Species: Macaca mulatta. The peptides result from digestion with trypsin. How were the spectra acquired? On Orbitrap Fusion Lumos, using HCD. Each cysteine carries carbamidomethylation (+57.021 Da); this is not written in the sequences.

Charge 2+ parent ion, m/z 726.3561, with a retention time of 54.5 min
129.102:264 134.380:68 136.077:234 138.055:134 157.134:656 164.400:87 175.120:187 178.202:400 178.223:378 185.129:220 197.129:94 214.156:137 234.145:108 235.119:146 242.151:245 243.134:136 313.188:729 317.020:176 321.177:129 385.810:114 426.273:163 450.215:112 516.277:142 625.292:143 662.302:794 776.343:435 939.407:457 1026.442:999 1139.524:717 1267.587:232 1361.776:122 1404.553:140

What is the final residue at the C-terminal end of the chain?
Lysine, symbol K.

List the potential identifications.
AIQLSYNPDESSK (prob. 0.99)

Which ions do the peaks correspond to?
y1-H2O = 129.10, immonium Y = 136.08, a2 = 157.13, b2 = 185.13, int IQ-CO = 214.16, y2 = 234.15, int IQ = 242.15, b3 = 313.19, y3 = 321.18, b4 = 426.27, y4 = 450.22, y11-H2O++ = 625.29, y6 = 662.30, y7 = 776.34, y8 = 939.41, y9 = 1026.44, y10 = 1139.52, y11 = 1267.59

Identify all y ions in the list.
y2, y3, y4, y6, y7, y8, y9, y10 and y11.

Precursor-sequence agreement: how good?
The theoretical value, m/z 726.3543, yields a relative error of +2.5 ppm.

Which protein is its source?
Fibrinogen gamma chain (EGK_16177, F6UYY8), residues 89 to 101 (shared; other genes: 1).